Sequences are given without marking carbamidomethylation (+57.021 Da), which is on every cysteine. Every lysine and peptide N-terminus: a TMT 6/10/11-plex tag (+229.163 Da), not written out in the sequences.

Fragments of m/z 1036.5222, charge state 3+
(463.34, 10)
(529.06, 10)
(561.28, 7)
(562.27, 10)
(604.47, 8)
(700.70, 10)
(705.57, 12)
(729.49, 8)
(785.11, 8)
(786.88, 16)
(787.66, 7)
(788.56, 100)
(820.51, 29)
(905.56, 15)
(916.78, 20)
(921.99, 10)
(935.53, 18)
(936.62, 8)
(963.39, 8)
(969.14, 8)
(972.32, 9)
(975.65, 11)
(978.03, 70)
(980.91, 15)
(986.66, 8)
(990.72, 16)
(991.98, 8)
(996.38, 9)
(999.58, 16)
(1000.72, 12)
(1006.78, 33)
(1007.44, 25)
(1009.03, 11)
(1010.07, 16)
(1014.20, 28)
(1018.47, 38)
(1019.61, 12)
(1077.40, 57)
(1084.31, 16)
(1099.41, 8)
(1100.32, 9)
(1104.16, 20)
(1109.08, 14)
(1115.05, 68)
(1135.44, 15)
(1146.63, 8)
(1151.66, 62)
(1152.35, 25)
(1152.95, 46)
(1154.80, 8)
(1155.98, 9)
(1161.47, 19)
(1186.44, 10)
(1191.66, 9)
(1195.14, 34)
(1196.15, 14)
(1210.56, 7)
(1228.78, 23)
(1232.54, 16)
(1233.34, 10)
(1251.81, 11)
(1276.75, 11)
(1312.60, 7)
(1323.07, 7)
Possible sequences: unassigned
Measured neutral mass: 3106.545 Da

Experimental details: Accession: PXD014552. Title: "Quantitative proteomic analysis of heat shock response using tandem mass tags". The biological material was derived from Saccharomyces cerevisiae. Yeast proteome changes during the heat shock response were quantified with TMT 2-plex labelling to assess the precision of peptide-level quantitation using multinotch MS3. Each labelled mix combines two conditions, was fractionated by basic-pH reversed-phase chromatography, and was analysed as a series of fractions; three such experiments were run. Recorded for this sample: run type: fraction series; method: TMT 2-plex, multinotch SPS-MS3, Orbitrap Fusion; fraction: super-fraction 9. Low-resolution MS/MS; allow 0.5 m/z on fragment masses.